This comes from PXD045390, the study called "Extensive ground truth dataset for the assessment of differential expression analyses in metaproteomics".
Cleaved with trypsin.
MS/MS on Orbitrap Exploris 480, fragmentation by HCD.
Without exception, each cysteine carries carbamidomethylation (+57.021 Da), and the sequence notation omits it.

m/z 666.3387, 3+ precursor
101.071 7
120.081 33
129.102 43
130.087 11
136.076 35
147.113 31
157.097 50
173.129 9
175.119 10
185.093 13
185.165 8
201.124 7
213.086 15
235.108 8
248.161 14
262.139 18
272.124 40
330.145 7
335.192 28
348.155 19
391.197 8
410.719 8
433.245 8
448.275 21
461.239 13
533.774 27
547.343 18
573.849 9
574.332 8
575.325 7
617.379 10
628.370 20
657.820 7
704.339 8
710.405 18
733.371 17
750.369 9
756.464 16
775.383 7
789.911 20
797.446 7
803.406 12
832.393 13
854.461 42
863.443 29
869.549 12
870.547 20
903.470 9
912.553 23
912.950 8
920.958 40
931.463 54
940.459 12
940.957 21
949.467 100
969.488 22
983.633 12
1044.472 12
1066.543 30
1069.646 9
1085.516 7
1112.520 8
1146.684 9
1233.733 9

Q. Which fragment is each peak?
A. 949.47: y17 2+, 931.46: b8, 157.10: b2, 129.10: a2, 854.46: y8, 920.96: y16 2+, 272.12: b3, 136.08: imm(Y), 120.08: imm(F), 147.11: y1, 1066.54: y10, 863.44: y15 2+, 335.19: y3, 533.77: y10 2+, 969.49: y9, 940.96: y17-NH3 2+, 448.28: y4, 789.91: y14 2+, 710.41: y6, 547.34: y5, 733.37: y13 2+, 213.09: int(PD), 248.16: y2, 185.09: int(PD-CO), 940.46: y17-H2O 2+, 803.41: b7, 130.09: y1-NH3, 903.47: a8, 173.13: int(LS-CO), 797.45: y7, 101.07: imm(Q), 201.12: int(LS)

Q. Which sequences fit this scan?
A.
- VGDFLRDQPDGSYVLSTK - very high

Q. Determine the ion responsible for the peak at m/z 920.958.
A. The identity of the m/z 920.958 peak is y16 2+: the last 16 residues (DFLRDQPDGSYVLSTK), charge 2+.

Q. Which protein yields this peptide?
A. Aldo-keto reductase (RL0520, Q1MLZ0, Rhizobium johnstonii), residues 65 to 82; it is shared, with other genes numbering 12.

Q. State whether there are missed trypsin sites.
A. 1 in total, after R6.

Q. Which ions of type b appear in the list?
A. b2, b3, b7 and b8.